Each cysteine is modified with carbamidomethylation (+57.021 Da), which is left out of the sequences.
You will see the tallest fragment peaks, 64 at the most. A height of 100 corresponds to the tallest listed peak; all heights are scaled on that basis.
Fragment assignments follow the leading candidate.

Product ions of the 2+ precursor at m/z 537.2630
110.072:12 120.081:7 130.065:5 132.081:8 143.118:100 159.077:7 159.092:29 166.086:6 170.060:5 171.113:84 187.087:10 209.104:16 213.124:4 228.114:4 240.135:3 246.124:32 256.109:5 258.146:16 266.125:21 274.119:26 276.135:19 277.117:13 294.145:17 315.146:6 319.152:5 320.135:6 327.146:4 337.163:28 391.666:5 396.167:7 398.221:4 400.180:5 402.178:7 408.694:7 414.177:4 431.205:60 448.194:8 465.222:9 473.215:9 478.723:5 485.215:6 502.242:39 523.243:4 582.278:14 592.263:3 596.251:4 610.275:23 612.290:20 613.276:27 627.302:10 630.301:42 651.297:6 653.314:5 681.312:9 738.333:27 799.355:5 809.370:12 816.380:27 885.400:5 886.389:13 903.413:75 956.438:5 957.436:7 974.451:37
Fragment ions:
- 166.086: y(1) +F
- 294.145: y(2) +Q
- 431.205: y(3) +H
- 502.242: y(4) +A
- 630.301: y(5) +Q
- 816.380: y(6) +W
- 408.694: y(6)^2
- 903.413: y(7) +S
- 974.451: y(8) +A
- 171.113: b(2) +VA
- 258.146: b(3) +S
- 276.135: y(2)-H2O
- 277.117: y(2)-NH3
- 414.177: y(3)-NH3
- 485.215: y(4)-NH3
- 613.276: y(5)-NH3
- 799.355: y(6)-NH3
- 400.180: y(6)-NH3^2
- 885.400: y(7)-H2O
- 886.389: y(7)-NH3
- 956.438: y(8)-H2O
- 478.723: y(8)-H2O^2
- 240.135: b(3)-H2O
- 143.118: a(2)
- 159.077: int(AS)
- 209.104: int(AH)
- 246.124: int(SW-CO)
- 256.109: int(SW-H2O)
- 266.125: int(HQ)
- 274.119: int(SW)
- 315.146: int(WQ)
- 337.163: int(QAH)
- 402.178: int(SWQ)
- 465.222: int(QAHQ)
- 473.215: int(ASWQ)
- 523.243: int(WQAH)
- 110.072: Imm-H
- 120.081: Imm-F
- 159.092: Imm-W
- 957.436: y(8)-H2O isotope
Assignment: VASWQAHQF
Probability correct: 99%
Mods: none
Theoretical neutral mass: 1072.5090 Da
Precursor error: +2.3 ppm
Explained intensity: 80%
Bonds covered: 8 of 8
From protein: Diphthine methyltransferase (DPH7, Q9BTV6)
Protein's organism: Homo sapiens
Precursor neutral mass: 1072.511 Da
Residues the ladder does not order: none

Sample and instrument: The sample was prepared from Homo sapiens. Fragmentation used: HCD.